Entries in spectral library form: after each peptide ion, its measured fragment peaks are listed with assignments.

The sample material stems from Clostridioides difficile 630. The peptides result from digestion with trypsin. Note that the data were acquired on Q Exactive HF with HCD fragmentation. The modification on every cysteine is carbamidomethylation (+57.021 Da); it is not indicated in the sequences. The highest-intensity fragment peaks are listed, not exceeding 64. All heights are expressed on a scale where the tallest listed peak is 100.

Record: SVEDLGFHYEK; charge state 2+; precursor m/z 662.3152
<pre>
102.055 / 5 [Imm-E]
110.072 / 9 [Imm-H]
114.092 / 7
120.081 / 11 [Imm-F]
129.103 / 20 [y1-H2O]
130.087 / 7 [y1-NH3]
136.076 / 8 [Imm-Y]
147.113 / 12 [y1]
159.113 / 100 [a2]
171.077 / 2
175.119 / 5
187.108 / 29 [b2]
201.124 / 6 [VE-CO internal]
212.105 / 2
227.067 / 2 [ED-H2O internal]
229.119 / 5 [VE internal]
233.165 / 7
240.098 / 8
245.077 / 7 [ED internal]
246.157 / 4
258.145 / 2 [y2-H2O]
261.159 / 4
276.157 / 3 [y2]
279.134 / 4
285.157 / 3
301.129 / 5 [HY internal]
305.974 / 3
316.152 / 3 [b3]
339.204 / 2
342.158 / 6 [GFH internal]
353.184 / 3
412.161 / 2
431.178 / 7 [b4]
439.219 / 10 [y3]
447.231 / 3 [y7++]
477.224 / 2
485.214 / 4
505.225 / 4
560.257 / 5 [y9-H2O++]
570.274 / 2
576.280 / 15 [y4]
634.262 / 4
671.320 / 2
681.298 / 4
699.311 / 5
723.347 / 5 [y5]
747.353 / 4
763.376 / 2
780.369 / 25 [y6]
819.347 / 3
834.385 / 2
835.406 / 3
862.375 / 6
875.448 / 2 [y7-H2O]
893.453 / 18 [y7]
901.370 / 4
905.427 / 2
972.410 / 4
991.425 / 6
1008.480 / 14 [y8]
1046.390 / 4
1063.411 / 4
1119.511 / 8 [y9-H2O]
1137.521 / 28 [y9]
</pre>
Conf.: 0.99

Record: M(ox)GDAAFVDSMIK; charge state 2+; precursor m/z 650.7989
<pre>
102.055 / 14
104.053 / 15 [Imm-M]
113.071 / 14
120.081 / 74 [Imm-F]
129.102 / 59 [y1-H2O]
130.087 / 44 [y1-NH3]
136.076 / 63
141.066 / 32 [b2-CH4SO]
143.118 / 18
147.113 / 65 [y1]
155.082 / 16
171.150 / 15
173.092 / 34
175.119 / 8
177.070 / 28 [a2]
201.087 / 15
205.064 / 90 [b2]
213.086 / 15
215.103 / 9 [VD internal]
216.098 / 8
238.082 / 8
256.093 / 40 [b3-CH4SO]
260.197 / 37 [y2]
299.100 / 9
302.080 / 18 [b3-H2O]
305.972 / 10
316.097 / 8 [DSM-H2O internal]
320.092 / 100 [b3]
325.115 / 8
327.130 / 21 [b4-CH4SO]
334.108 / 9 [DSM internal]
346.107 / 16
359.031 / 14
391.131 / 28 [b4]
398.167 / 25 [b5-CH4SO]
478.271 / 52 [y4]
504.246 / 17
522.266 / 20
544.345 / 18
593.298 / 52 [y5]
618.805 / 16 [prec-CH4SO++]
619.312 / 30
624.334 / 25
629.851 / 16
657.427 / 9
670.320 / 8
687.347 / 17
692.365 / 55 [y6]
693.360 / 9
714.460 / 37
715.454 / 8
716.331 / 9
758.378 / 19
785.491 / 19
829.428 / 31
839.435 / 88 [y7]
851.350 / 18
900.517 / 33
910.472 / 70 [y8]
981.510 / 58 [y9]
998.414 / 8
1096.534 / 19 [y10]
1153.555 / 22 [y11]
1163.540 / 20
</pre>
Conf.: 0.99

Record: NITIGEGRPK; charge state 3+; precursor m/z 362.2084
<pre>
101.071 / 6
102.055 / 3 [Imm-E]
114.092 / 5
120.081 / 2
129.102 / 12 [y1-H2O]
130.087 / 4 [y1-NH3]
136.076 / 15
141.066 / 3
141.102 / 13
142.123 / 4
143.118 / 3 [IG-CO internal]
147.113 / 9 [y1]
155.118 / 17
159.077 / 5 [GE-CO internal]
159.113 / 37
169.134 / 3
171.113 / 3 [IG internal]
175.119 / 4
183.113 / 13
187.072 / 4 [GE internal]
187.107 / 4
187.144 / 92 [IT-CO internal]
193.097 / 2
197.104 / 2
197.128 / 5 [IT-H2O internal]
200.140 / 54 [a2]
210.174 / 2
210.198 / 2
215.139 / 8 [IT internal]
228.134 / 5 [b2]
229.148 / 7 [y4++]
244.166 / 4 [y2]
249.160 / 5
262.140 / 16
267.136 / 4
270.145 / 2
277.155 / 3
284.663 / 3 [y5-H2O++]
295.130 / 5
310.213 / 5
322.180 / 21 [y6++]
326.172 / 3
329.194 / 4
338.207 / 6
350.858 / 8
375.224 / 7
378.722 / 7 [y7++]
380.217 / 2
392.181 / 2
400.194 / 12 [GEGR internal]
404.203 / 2
434.238 / 2
440.261 / 2 [y4-NH3]
457.289 / 27 [y4]
461.735 / 3
515.258 / 12
538.288 / 20
586.333 / 8 [y5]
625.341 / 3 [y6-H2O]
626.328 / 6 [y6-NH3]
628.335 / 2 [b6]
643.353 / 100 [y6]
645.349 / 4
756.433 / 5 [y7]
</pre>
Conf.: 0.99

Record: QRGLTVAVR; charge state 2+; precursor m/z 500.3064
<pre>
112.087 / 5 [Imm-R-NH3]
115.087 / 8
116.071 / 9
120.081 / 57
125.071 / 10
125.082 / 4
125.197 / 4
129.102 / 26
130.086 / 5
136.076 / 4
143.118 / 5 [GL-CO internal]
147.113 / 10
158.092 / 19 [y1-NH3]
171.113 / 8 [GL internal]
174.992 / 13
175.119 / 100 [y1]
186.123 / 16
191.118 / 14
204.134 / 16
211.404 / 11
214.087 / 4
225.135 / 3
226.081 / 4
244.093 / 4
251.000 / 3
251.115 / 8
257.161 / 16 [y2-NH3]
268.141 / 20 [b2-NH3]
285.168 / 16 [b2]
308.136 / 8
311.172 / 3
314.197 / 4 [a3]
317.218 / 4
328.198 / 10 [b6++]
339.168 / 4
345.224 / 17 [y3]
357.176 / 4
363.717 / 4 [b7++]
393.225 / 3
436.278 / 9 [y8++]
444.291 / 17 [y4]
478.294 / 13
482.789 / 59
491.301 / 81 [prec-H2O++]
491.796 / 78 [prec-NH3++]
545.342 / 33 [y5]
556.322 / 9 [b5]
627.392 / 4 [a6]
655.385 / 17 [b6]
658.425 / 3 [y6]
673.387 / 13
682.390 / 12
698.430 / 10 [a7]
708.408 / 4
709.398 / 4 [b7-NH3]
715.451 / 64 [y7]
726.426 / 52 [b7]
756.362 / 4
787.401 / 3
797.502 / 41 [a8]
808.476 / 7 [b8-NH3]
825.495 / 28 [b8]
843.504 / 4
854.521 / 4 [y8-NH3]
</pre>
Conf.: 0.99

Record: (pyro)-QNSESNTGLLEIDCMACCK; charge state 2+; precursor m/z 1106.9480
<pre>
209.055 / 11 [b2-NH3]
209.709 / 12
226.083 / 28 [b2]
295.105 / 50 [b3-H2O]
305.986 / 79
307.144 / 22 [y2]
313.114 / 30 [b3]
407.114 / 14
424.146 / 48 [b4-H2O]
442.161 / 29 [b4]
467.175 / 78 [y3]
516.154 / 12
529.190 / 17 [b5]
538.211 / 54 [y4]
669.243 / 15
726.268 / 17 [b7-H2O]
744.277 / 46 [b7]
758.436 / 14
783.293 / 60 [b8-H2O]
784.273 / 17 [b8-NH3]
829.284 / 70 [y6]
897.359 / 15 [b9-NH3]
944.309 / 100 [y7]
1057.395 / 98 [y8]
1186.432 / 88 [y9]
1299.523 / 79 [y10]
</pre>
Conf.: 0.99